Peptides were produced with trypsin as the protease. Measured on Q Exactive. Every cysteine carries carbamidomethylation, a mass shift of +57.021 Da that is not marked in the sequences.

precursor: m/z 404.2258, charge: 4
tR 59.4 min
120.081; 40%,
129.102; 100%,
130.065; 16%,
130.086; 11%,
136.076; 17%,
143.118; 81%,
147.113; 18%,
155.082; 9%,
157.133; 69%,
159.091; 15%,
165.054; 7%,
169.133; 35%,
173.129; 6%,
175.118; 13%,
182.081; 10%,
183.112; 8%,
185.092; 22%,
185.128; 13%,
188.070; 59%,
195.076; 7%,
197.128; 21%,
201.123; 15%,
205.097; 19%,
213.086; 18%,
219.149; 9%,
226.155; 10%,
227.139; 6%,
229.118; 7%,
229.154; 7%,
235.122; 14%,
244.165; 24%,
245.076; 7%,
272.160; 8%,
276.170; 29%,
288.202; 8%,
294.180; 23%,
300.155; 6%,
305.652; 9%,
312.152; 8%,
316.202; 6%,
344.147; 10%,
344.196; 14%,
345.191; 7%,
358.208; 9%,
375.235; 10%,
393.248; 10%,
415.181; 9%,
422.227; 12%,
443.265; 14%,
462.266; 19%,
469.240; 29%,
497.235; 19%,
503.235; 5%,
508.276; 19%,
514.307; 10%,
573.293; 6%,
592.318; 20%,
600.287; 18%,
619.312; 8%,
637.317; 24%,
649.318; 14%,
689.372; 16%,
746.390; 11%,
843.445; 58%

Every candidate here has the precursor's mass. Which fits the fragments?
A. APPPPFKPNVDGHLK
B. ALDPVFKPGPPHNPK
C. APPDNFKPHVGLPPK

B (ALDPVFKPGPPHNPK). Compare the matched b and y ions: 1 for A, 11 for B and 2 for C.

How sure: 0.99
Peak labels:
  120.081 imm(F)
  129.102 y1-H2O
  130.086 y1-NH3
  147.113 y1
  157.133 a2
  185.128 b2
  226.155 y2-H2O
  227.139 y2-NH3
  244.165 y2
  272.160 a3
  300.155 b3
  312.152 int DPV
  344.196 int PVF
  345.191 y6++
  358.208 y3
  375.235 int VFK
  422.227 y8++
  592.318 y5
  600.287 int PGPPHN
  689.372 y6
  746.390 y7
  843.445 y8